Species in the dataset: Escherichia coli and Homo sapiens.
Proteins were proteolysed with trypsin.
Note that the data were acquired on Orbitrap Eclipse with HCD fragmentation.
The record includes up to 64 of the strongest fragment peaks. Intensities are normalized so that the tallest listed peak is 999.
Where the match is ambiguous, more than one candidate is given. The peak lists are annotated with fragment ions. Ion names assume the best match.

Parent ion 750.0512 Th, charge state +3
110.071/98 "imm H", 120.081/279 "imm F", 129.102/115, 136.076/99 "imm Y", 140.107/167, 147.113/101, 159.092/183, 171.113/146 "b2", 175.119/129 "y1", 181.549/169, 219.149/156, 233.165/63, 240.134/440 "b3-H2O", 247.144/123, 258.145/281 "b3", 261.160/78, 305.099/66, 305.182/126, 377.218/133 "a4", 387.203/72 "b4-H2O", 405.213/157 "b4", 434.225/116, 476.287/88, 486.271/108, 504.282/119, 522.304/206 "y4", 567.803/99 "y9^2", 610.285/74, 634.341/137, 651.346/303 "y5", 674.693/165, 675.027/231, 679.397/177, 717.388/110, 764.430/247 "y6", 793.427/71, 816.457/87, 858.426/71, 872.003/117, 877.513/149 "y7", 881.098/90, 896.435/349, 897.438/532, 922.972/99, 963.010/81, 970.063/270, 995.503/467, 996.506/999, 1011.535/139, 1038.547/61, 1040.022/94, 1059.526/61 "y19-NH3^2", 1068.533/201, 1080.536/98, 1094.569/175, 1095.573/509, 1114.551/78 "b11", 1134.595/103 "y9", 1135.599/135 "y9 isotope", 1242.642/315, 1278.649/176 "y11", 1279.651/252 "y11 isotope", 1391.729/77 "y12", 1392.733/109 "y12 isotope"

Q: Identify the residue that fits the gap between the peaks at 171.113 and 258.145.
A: Subtraction gives 87.032, which matches the residue mass of serine (S) (87.032).

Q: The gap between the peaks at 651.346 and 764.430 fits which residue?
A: A gap of 113.084 fits leucine or isoleucine (L/I), residue mass 113.084.

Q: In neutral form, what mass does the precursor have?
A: Evaluating 3 × (m/z − 1.00728) gives 2247.132 Da.

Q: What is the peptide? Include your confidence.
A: LGSFESVHLGSPC[+57.0215]LLEALYR (confidence 99%)
Likely co-fragmented peptide: GSIFVVFDSIESAK (2+), giving y1 147.113, y3 305.182, y4 434.225, b5 504.282, y6 634.341, y8 896.435, y9 995.503, y10 1094.569